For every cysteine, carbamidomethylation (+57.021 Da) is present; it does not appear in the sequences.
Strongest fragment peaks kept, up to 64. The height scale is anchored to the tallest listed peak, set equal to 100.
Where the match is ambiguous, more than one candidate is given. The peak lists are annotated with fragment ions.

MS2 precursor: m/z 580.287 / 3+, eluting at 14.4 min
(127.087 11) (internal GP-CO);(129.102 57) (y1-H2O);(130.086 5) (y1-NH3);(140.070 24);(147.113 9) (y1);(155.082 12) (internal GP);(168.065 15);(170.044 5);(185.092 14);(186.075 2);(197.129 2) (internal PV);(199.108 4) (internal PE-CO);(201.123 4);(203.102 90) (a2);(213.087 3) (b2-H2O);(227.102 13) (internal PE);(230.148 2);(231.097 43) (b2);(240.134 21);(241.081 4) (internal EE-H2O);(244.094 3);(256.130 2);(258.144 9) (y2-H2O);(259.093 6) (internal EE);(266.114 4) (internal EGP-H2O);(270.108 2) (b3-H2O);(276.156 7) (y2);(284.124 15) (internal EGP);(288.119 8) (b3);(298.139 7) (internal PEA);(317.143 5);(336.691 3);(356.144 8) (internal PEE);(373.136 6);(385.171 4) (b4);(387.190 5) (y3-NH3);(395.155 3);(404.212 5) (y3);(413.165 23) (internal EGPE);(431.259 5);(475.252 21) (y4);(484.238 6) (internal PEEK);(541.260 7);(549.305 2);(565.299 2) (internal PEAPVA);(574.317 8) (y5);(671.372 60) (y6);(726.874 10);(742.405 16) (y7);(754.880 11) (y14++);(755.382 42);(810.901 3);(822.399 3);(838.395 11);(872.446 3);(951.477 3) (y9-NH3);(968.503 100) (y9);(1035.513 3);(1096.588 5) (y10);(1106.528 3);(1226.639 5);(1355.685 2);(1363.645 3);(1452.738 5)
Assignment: TEGPEEKPEAPVAQEK
Conf.: 99%
Other possibilities: -
PTMs: none; Chemical formula: C74H119N19O29; Calculated monoisotopic mass: 1737.8421 Da; Share of listed intensity explained: 73%; Bonds covered: 12 of 15; Protein: Uncharacterized protein (SMACR_03978, A0A8S9A0S3); Precursor neutral mass: 1737.839 Da; Order not fixed by the main ion series: T1-E2, P8-E9

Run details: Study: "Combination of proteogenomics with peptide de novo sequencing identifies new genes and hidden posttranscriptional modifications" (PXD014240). The sample was taken from Sordaria macrospora. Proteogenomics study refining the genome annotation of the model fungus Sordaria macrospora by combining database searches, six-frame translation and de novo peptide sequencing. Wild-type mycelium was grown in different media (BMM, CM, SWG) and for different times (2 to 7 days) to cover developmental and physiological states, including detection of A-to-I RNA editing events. Sample details: strain: R19027 (wild type); genotype: wild type; genome: PRJNA391581; material: mycelium; time: 7 days; medium: BMM liquid medium; method: trypsin digestion, pH 8. Proteolytic enzyme: trypsin.